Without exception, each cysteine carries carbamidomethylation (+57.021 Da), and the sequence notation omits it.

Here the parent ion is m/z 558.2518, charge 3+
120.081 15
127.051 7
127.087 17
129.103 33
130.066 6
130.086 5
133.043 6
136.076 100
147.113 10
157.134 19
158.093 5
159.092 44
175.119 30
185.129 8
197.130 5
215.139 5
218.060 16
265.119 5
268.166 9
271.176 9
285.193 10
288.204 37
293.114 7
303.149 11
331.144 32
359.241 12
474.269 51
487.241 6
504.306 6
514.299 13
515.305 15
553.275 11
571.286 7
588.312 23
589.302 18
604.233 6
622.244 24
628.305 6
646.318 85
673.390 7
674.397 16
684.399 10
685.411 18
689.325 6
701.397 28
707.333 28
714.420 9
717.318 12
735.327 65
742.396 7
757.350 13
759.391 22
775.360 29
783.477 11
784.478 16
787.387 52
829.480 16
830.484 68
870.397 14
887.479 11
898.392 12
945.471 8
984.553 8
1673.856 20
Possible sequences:
* ALSNPDLYEGDGELR and an aluminium ion in place of three protons (+23.958 Da), position not fixed by the fragments (probable)
Annotation:
175.119 → y1
288.204 → y2
474.269 → y4
589.302 → y5
646.318 → y6
775.360 → y7
185.129 → b2
622.244 → b6
735.327 → b7
898.392 → b8
158.093 → y1-NH3
271.176 → y2-NH3
571.286 → y5-H2O
628.305 → y6-H2O
757.350 → y7-H2O
604.233 → b6-H2O
717.318 → b7-H2O
157.134 → a2
707.333 → a7
870.397 → a8
265.119 → internal-YE-CO
293.114 → internal-YE
136.076 → immonium Y

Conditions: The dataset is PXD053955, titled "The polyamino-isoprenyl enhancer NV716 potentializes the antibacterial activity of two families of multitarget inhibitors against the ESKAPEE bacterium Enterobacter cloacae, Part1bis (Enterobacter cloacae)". Sample origin: Enterobacter cloacae. Experimental condition: strain: ATCC 23355; material: cell lysate; extract: streptavidin enrichment of click-labelled proteins. The digesting enzyme was trypsin. Measured on Q Exactive Plus. Fragment m/z values are singly charged equivalents where a charge could be assigned, and as recorded otherwise.